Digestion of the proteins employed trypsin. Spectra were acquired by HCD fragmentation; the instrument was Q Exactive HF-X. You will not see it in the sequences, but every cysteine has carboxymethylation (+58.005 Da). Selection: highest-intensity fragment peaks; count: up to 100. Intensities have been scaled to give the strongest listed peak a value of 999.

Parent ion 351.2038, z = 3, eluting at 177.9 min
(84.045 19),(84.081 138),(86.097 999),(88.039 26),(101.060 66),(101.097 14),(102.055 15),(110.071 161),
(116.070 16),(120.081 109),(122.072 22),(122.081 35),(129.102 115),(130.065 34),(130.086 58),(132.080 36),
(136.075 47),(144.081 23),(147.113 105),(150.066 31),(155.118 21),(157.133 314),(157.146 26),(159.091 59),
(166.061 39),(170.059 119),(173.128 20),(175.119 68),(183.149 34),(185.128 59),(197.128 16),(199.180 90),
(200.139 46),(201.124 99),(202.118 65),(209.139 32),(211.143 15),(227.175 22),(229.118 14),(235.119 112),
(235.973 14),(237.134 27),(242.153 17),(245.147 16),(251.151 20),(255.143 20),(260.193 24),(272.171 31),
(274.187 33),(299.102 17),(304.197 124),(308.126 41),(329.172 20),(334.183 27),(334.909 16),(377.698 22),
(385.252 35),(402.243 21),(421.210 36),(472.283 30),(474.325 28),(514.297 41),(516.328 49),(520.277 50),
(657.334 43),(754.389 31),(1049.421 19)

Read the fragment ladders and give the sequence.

For precursor m/z 351.2038 and charge 3+: neutral mass 1050.590 Da.

Reading from the C-terminal end, the y series starts at water plus a proton (19.018):
y1 147.113: +128.095 = K
y2 308.126: +161.013 = C(+58.01)
y3 421.210: +113.084 = L/I
y4 520.277: +99.067 = V
y5 657.334: +137.057 = H
y6 754.389: +97.055 = P
Difference between MH+ and the last y ion: 297.21 = a gap (residues unknown)

From these steps alone: [297.21 Da]PHVLCK. L is written for L/I.

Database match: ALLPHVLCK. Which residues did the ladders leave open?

ALL accounts for the 297.21 gap (calc. 297.205).
Calculated mass 1050.590 Da; observed 1050.590 Da.

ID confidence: 0.99
What each peak is: 147.113 = y1, 308.126 = y2, 421.210 = y3, 520.277 = y4, 657.334 = y5, 329.172 = y5++, 754.389 = y6, 377.698 = y6++, 185.128 = b2, 129.102 = y1-H2O, 130.086 = y1-NH3, 157.133 = a2, 183.149 = int(LP-CO), 199.180 = int(LL-CO), 209.139 = int(HV-CO), 211.143 = int(LP), 227.175 = int(LL), 235.119 = int(PH), 237.134 = int(HV), 334.183 = int(PHV), 84.081 = immonium K-NH3, 86.097 = immonium L/I, 110.071 = immonium H